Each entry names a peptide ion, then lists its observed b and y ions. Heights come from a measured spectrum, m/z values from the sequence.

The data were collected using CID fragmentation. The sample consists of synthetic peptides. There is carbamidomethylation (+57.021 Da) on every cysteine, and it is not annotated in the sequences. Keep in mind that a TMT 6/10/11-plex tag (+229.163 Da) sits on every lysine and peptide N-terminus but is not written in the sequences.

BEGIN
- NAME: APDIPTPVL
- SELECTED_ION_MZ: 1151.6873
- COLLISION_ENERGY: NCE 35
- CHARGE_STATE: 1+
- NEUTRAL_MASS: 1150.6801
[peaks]
mz 328.223 intens 2.0 <y3>
mz 398.260 intens 1.0 <b2>
mz 513.287 intens 100.0 <b3>
mz 526.324 intens 18.0 <y5>
mz 626.371 intens 82.0 <b4>
mz 639.408 intens 5.0 <y6>
mz 723.424 intens 5.0 <b5>
mz 824.472 intens 42.0 <b6>
mz 851.487 intens 45.0 <y8>
mz 1020.593 intens 45.0 <b8>
END

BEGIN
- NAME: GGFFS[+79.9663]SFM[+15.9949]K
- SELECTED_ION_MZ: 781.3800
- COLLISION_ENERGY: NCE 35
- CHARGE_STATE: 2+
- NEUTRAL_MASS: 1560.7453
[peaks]
mz 287.192 intens 7.0 <b1>
mz 344.213 intens 9.0 <b2>
mz 376.276 intens 59.0 <y1>
mz 462.709 intens 1.0 <y5(2+)>
mz 491.282 intens 27.0 <b3>
mz 523.311 intens 14.0 <y2>
mz 536.243 intens 5.0 <y6(2+)>
mz 609.777 intens 7.0 <y7(2+)>
mz 638.350 intens 32.0 <b4>
mz 670.380 intens 20.0 <y3>
mz 757.412 intens 100.0 <y4>
mz 805.348 intens 5.0 <b5>
mz 892.380 intens 2.0 <b6>
mz 924.410 intens 17.0 <y5>
mz 1039.449 intens 13.0 <b7>
mz 1071.478 intens 9.0 <y6>
mz 1186.484 intens 23.0 <b8>
mz 1218.547 intens 5.0 <y7>
mz 1275.568 intens 6.0 <y8>
END

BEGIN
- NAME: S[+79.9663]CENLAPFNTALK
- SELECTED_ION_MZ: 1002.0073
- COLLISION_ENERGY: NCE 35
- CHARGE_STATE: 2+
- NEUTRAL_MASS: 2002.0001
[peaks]
mz 376.276 intens 14.0 <y1>
mz 397.169 intens 3.0 <b1>
mz 489.360 intens 10.0 <y2>
mz 560.397 intens 7.0 <y3>
mz 661.445 intens 8.0 <y4>
mz 686.242 intens 6.0 <b3>
mz 775.488 intens 8.0 <y5>
mz 800.285 intens 11.0 <b4>
mz 913.369 intens 25.0 <b5>
mz 922.556 intens 7.0 <y6>
mz 984.406 intens 46.0 <b6>
mz 1019.609 intens 100.0 <y7>
mz 1090.646 intens 36.0 <y8>
mz 1203.730 intens 9.0 <y9>
mz 1228.527 intens 3.0 <b8>
mz 1317.773 intens 11.0 <y10>
mz 1342.570 intens 2.0 <b9>
mz 1446.815 intens 2.0 <y11>
mz 1514.655 intens 1.0 <b11>
mz 1606.846 intens 5.0 <y12>
mz 1627.739 intens 5.0 <b12>
END

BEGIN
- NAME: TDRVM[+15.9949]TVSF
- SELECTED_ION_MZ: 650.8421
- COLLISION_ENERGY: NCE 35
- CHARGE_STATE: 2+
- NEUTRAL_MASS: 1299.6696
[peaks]
mz 253.118 intens 19.0 <y2>
mz 331.218 intens 5.0 <b1>
mz 351.211 intens 3.0 <b4(2+)>
mz 352.187 intens 2.0 <y3>
mz 424.729 intens 10.0 <b5(2+)>
mz 428.223 intens 1.0 <y7(2+)>
mz 446.245 intens 67.0 <b2>
mz 453.234 intens 7.0 <y4>
mz 475.252 intens 18.0 <b6(2+)>
mz 485.737 intens 1.0 <y8(2+)>
mz 524.787 intens 83.0 <b7(2+)>
mz 568.303 intens 100.0 <b8(2+)>
mz 600.270 intens 2.0 <y5>
mz 602.346 intens 10.0 <b3>
mz 701.414 intens 8.0 <b4>
mz 848.450 intens 6.0 <b5>
mz 855.439 intens 40.0 <y7>
mz 949.497 intens 3.0 <b6>
mz 970.466 intens 6.0 <y8>
mz 1048.566 intens 13.0 <b7>
mz 1135.598 intens 2.0 <b8>
END

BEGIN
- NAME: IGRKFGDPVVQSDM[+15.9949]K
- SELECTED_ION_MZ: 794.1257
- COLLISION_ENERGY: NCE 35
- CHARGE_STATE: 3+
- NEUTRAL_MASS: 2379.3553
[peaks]
mz 376.276 intens 1.0 <y1>
mz 523.311 intens 3.0 <y2>
mz 559.366 intens 2.0 <b6(2+)>
mz 616.879 intens 100.0 <b7(2+)>
mz 660.837 intens 1.0 <y10(2+)>
mz 714.940 intens 3.0 <b9(2+)>
mz 725.370 intens 1.0 <y4>
mz 764.474 intens 4.0 <b10(2+)>
mz 828.503 intens 3.0 <b11(2+)>
mz 929.533 intens 13.0 <b13(2+)>
mz 952.497 intens 1.0 <y6>
mz 1148.618 intens 25.0 <y8>
mz 1232.752 intens 2.0 <b7>
END